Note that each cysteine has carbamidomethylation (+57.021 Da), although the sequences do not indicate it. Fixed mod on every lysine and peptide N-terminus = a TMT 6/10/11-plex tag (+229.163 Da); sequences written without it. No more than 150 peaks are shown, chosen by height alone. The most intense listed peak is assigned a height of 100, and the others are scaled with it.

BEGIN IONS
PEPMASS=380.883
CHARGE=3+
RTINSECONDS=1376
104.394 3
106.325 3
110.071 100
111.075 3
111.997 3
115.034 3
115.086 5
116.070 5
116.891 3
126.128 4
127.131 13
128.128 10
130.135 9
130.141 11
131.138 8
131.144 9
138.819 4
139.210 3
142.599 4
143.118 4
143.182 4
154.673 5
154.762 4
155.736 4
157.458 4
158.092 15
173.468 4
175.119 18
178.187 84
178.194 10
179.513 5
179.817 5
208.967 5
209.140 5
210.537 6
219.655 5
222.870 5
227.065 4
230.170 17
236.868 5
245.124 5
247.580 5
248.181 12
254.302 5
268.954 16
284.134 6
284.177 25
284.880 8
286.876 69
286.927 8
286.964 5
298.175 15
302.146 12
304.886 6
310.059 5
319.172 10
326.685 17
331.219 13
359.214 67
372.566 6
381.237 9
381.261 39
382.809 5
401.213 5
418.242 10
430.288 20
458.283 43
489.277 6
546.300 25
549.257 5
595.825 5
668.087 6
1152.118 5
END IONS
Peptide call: EVHGAVGSR
Confidence in the match: confident
Modifications: only the fixed ones
Chemical formula: C45[13C]4H82N15[15N]O15
Calculated mass: 1139.6250 Da
Matched intensity: 51%
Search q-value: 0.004
Source protein: Myelin protein P0 (MPZ, P25189)
Observed mass: 1139.627 Da
Order not fixed by the main ion series: G7-S8
Peak identities: 175.119 y1 | 319.172 y3 | 418.242 y4 | 489.277 y5 | 546.300 y6 | 359.214 b1 | 458.283 b2 | 298.175 b3++ | 326.685 b4++ | 158.092 y1-NH3 | 245.124 y2-NH3 | 302.146 y3-NH3 | 401.213 y4-NH3 | 331.219 a1 | 430.288 a2 | 110.071 imm(H) | 230.170 cleaved tag | 126.128 reporter | 127.131 reporter | 128.128 reporter | 130.135 reporter | 130.141 reporter | 131.138 reporter | 131.144 reporter | 111.075 imm(H) isotope

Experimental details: The analysed material came from Homo sapiens. Protease used: trypsin. Spectra were acquired by HCD fragmentation; the instrument was Q Exactive.